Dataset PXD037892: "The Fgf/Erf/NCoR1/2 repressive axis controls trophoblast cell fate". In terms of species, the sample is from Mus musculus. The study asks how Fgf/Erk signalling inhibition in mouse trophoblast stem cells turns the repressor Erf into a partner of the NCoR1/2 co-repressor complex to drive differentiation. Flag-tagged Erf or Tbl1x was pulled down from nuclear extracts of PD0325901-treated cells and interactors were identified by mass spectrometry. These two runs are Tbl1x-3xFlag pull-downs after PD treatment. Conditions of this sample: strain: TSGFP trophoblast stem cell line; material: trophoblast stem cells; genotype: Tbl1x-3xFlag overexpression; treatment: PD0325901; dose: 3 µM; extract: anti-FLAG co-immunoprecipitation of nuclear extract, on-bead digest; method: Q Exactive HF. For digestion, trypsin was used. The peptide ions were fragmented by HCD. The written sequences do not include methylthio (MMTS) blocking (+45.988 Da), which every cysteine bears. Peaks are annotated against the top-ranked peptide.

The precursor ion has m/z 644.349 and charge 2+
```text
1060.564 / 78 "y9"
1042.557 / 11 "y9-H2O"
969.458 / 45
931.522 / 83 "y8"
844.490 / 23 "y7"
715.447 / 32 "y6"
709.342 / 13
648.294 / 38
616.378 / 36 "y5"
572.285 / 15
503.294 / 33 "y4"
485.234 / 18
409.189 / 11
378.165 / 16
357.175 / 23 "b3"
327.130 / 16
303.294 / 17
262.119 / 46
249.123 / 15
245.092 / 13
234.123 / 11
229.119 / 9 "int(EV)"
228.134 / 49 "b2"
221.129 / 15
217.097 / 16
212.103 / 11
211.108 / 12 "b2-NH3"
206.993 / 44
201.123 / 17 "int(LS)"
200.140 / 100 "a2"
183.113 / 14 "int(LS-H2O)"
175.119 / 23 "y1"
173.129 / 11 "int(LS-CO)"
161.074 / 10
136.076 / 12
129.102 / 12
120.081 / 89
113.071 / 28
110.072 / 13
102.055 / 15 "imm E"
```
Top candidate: NLESEVLSLQR
Probability correct: 0.99
Mods: none; Calculated monoisotopic mass: 1286.6830 Da; Matched intensity: 52%; Source protein: Chromosome-associated kinesin KIF4 (Kif4, P33174); Location: 564-574; Taxon: Mus musculus; Measured neutral mass: 1286.683 Da; Order taken from the database: N1-L2, S8-Q10